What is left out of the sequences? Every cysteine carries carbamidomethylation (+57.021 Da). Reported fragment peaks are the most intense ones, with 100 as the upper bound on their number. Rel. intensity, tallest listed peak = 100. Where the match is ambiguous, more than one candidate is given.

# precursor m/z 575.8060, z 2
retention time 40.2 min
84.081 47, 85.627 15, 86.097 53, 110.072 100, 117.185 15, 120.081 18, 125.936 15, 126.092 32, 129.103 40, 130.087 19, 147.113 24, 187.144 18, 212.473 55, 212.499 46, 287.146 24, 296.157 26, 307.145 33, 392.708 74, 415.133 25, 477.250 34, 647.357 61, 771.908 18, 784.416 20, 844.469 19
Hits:
1) (pyro)-QALAHGLK(ac)CK 99%
PTMs: cyclisation to pyroglutamate on the N-terminus and acetylation on K8
Bonds covered: 6 of 9
From protein: Aconitate hydratase, mitochondrial (Aco2, Q99KI0)
Species: Mus musculus
Fragment matches: 84.081 is immonium K-NH3, 86.097 is immonium L/I, 110.072 is immonium H, 126.092 is immonium K(ac)-NH3, 129.103 is y_1-H2O, 130.087 is y_1-NH3, 147.113 is y_1, 296.157 is b_3, 307.145 is y_2, 392.708 is y_6²⁺, 477.250 is y_3, 647.357 is y_5, 784.416 is y_6, 844.469 is b_8

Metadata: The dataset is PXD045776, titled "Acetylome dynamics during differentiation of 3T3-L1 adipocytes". Species of origin: Mus musculus. Enzyme used for proteolysis: trypsin. Acquisition was done on Q Exactive HF.